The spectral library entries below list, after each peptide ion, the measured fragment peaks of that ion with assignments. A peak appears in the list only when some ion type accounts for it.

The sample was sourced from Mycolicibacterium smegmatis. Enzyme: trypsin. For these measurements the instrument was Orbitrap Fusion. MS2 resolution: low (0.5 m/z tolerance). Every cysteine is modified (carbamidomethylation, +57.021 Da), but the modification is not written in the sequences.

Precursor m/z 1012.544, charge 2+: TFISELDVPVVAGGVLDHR
175.10|11.0 [y1]
221.13|22.6 [a2]
231.09|2.4 [b2-H2O]
249.13|27.7 [b2]
294.18|4.7 [y2-H2O]
312.22|70.7 [y2]
362.13|8.7 [b3]
427.18|4.8 [y3]
431.28|7.5 [b4-H2O]
540.33|5.0 [y4]
560.26|10.9 [b5-H2O]
578.22|7.7 [b5]
639.31|2.6 [y5]
673.43|4.4 [b6-H2O]
691.50|4.7 [b6]
696.44|2.8 [y6]
753.31|10.2 [y7]
754.34|3.7 [y7 13C]
824.43|12.1 [y8]
825.49|2.7 [y8 13C]
923.56|5.4 [y9]
1022.51|3.8 [y10]
1102.64|4.3 [y11-NH3]
1119.67|100.0 [y11]
1120.59|30.4 [y11 13C]
1218.64|13.0 [y12]
1219.64|4.0 [y12 13C]
1316.74|2.0 [y13-NH3]
1333.77|12.2 [y13]
1334.65|4.2 [y13 13C]
1446.77|3.1 [y14]
Match probability: 99%

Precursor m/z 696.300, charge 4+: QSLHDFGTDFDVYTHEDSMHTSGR
120.22|34.6 [Imm-F]
136.08|49.5 [Imm-Y]
157.16|8.2 [y1-H2O]
175.08|13.6 [y1]
199.04|13.7 [b2-NH3]
232.14|12.1 [y2]
319.15|22.0 [y3]
420.26|78.8 [y4]
557.37|42.3 [y5]
564.28|21.2 [b5-NH3]
578.76|100.0 [y10²⁺]
629.51|62.3 [y11²⁺]
710.91|69.8 [y12²⁺]
760.70|15.0 [y13²⁺]
768.29|22.1 [b7-NH3]
775.27|20.0 [y7]
817.98|38.2 [y14²⁺]
818.72|40.2 [y21³⁺]
890.31|17.7 [y8]
891.50|27.5 [y15²⁺]
949.33|32.1 [y16²⁺]
984.44|21.1 [b9-NH3]
1001.36|31.6 [b9]
1019.39|86.3 [y9]
1020.45|29.5 [y9 13C]
1028.08|17.2 [y18²⁺]
1156.52|23.0 [y10]
1245.61|10.1 [b11-H2O]
1246.57|26.4 [b11-NH3]
1247.43|17.0 [b11-NH3 13C]
1257.55|16.5 [y11]
Match probability: 99%

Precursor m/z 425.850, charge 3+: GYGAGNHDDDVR
136.07|96.7 [Imm-Y]
158.12|11.6 [y1-NH3]
175.11|47.1 [y1]
193.14|83.9 [a2]
221.03|9.6 [b2]
257.18|11.3 [y2-NH3]
274.19|100.0 [y2]
349.09|6.5 [b4]
378.76|16.0 [y6²⁺]
389.17|8.0 [y3]
464.30|12.3 [y8²⁺]
504.25|12.3 [y4]
519.35|11.6 [y10-H2O²⁺]
528.62|9.4 [y10²⁺]
619.28|20.3 [y5]
620.25|8.1 [y5 13C]
756.33|7.1 [y6]
927.40|3.0 [y8]
Match probability: 99%

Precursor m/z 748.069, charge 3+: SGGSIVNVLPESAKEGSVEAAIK
129.08|29.8 [y1-H2O]
145.07|13.0 [b2]
147.11|30.8 [y1]
243.18|12.1 [y2-NH3]
261.09|16.5 [a4]
271.10|42.2 [b4-H2O]
289.12|29.8 [b4]
313.22|44.4 [y3-H2O]
374.22|18.7 [a5]
384.16|47.2 [b5-H2O]
402.29|29.0 [y4]
513.28|21.6 [y5-H2O]
531.31|13.0 [y5]
595.52|9.3 [y12²⁺]
708.67|100.0 [y14²⁺]
717.48|10.5 [y7]
764.99|37.1 [y15²⁺]
774.39|23.2 [y8]
903.51|16.7 [y9]
921.28|34.9 [y18²⁺ or b19²⁺]
1014.60|8.3 [y10-NH3]
1102.72|13.2 [y11]
Match probability: 99%

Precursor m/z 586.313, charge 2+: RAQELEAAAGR
129.21|50.9 [a1]
158.07|21.1 [y1-NH3]
175.09|100.0 [y1]
215.09|20.9 [y2-NH3]
232.16|9.7 [y2]
286.18|26.2 [y3-NH3]
399.69|22.4 [b7²⁺ or y8-H2O²⁺]
485.13|29.8 [b4]
687.27|24.1 [y7]
727.40|38.4 [b6]
780.31|13.6 [b7-H2O]
869.54|13.4 [b8]
927.44|9.2 [y9-NH3]
940.57|16.3 [b9]
944.47|20.8 [y9]
997.54|28.3 [b10]
998.66|12.6 [b10 13C]
1015.50|42.3 [y10]
1016.48|27.7 [y10 13C]
Match probability: 99%